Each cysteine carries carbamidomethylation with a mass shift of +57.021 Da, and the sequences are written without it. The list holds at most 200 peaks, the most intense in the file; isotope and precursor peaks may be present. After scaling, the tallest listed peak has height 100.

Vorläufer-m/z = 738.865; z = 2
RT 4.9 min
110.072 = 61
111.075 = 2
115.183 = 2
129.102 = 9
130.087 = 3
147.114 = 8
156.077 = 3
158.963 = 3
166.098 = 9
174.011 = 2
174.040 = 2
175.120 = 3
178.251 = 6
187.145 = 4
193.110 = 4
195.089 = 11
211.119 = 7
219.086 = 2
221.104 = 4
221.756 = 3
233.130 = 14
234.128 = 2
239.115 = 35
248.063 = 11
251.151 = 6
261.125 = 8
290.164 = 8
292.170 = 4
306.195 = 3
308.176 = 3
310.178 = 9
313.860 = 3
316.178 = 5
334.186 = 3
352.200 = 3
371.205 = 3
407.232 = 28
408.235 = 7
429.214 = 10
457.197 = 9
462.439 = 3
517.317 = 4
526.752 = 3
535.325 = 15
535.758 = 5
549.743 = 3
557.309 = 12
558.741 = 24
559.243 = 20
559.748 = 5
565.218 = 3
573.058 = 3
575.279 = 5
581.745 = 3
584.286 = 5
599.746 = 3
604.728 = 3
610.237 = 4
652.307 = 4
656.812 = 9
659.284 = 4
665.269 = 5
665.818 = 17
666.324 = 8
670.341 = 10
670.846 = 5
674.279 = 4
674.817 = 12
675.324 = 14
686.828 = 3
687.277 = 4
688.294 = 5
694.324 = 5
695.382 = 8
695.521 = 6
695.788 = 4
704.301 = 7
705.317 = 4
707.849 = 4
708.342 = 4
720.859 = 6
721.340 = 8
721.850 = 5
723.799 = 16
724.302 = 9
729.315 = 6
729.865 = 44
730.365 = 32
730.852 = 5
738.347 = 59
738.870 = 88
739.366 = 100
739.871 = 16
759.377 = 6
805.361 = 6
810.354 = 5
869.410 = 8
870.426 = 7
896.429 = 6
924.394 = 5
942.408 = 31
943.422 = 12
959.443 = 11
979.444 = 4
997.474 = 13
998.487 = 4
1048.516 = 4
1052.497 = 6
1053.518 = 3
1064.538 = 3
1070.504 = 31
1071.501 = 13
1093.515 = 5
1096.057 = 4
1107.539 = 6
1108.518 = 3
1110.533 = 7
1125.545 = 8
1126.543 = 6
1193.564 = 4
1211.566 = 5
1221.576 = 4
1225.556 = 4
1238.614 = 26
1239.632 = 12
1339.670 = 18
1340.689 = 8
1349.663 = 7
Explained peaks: imm H (110.072); imm H isotope (111.075); y1-H2O (129.102); y1-NH3 (130.087); y1 (147.114); a2 (211.119); b2-H2O (221.104); int. PY-CO (233.130); b2 (239.115); int. PY (261.125); y2-H2O (292.170); y2 (310.178); b3-H2O (334.186); b3 (352.200); y3 (407.232); y3 isotope (408.235); y4-H2O (517.317); b9-H2O²⁺ (526.752); y4 (535.325); b9²⁺ (535.758); b10-H2O²⁺ (575.279); b10²⁺ (584.286); b11-H2O²⁺ (656.812); b11²⁺ (665.818); b11²⁺ isotope (666.324); y11²⁺ (670.341); y11²⁺ isotope (670.846); precursor-H2O²⁺ (729.865); precursor-H2O²⁺ isotope (730.365); precursor²⁺ (738.870); precursor²⁺ isotope (739.366); precursor²⁺ 2nd isotope (739.871); y6 (759.377); y7 (896.429); b8-H2O (924.394); b8 (942.408); y8 (997.474); b9-H2O (1052.497); b9 (1070.504); b9 isotope (1071.501); y9-H2O (1107.539); y9-NH3 (1108.518); y9 (1125.545); y9 isotope (1126.543); y10 (1238.614); y11 (1339.670)
Candidate: HTLQTHSDKPYK, carrying a sodium ion in place of a proton (+21.982 Da) at an undetermined site
Conf.: 0.90

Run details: Biological source: Homo sapiens. Recorded for this sample: material: BCL6 immunocomplex gel band; extract: BCL6 immunoprecipitation, in-gel trypsin digest; treatment: bait: BCL6. Proteolysis was carried out with trypsin. Run on Orbitrap Fusion Lumos, fragmented with HCD.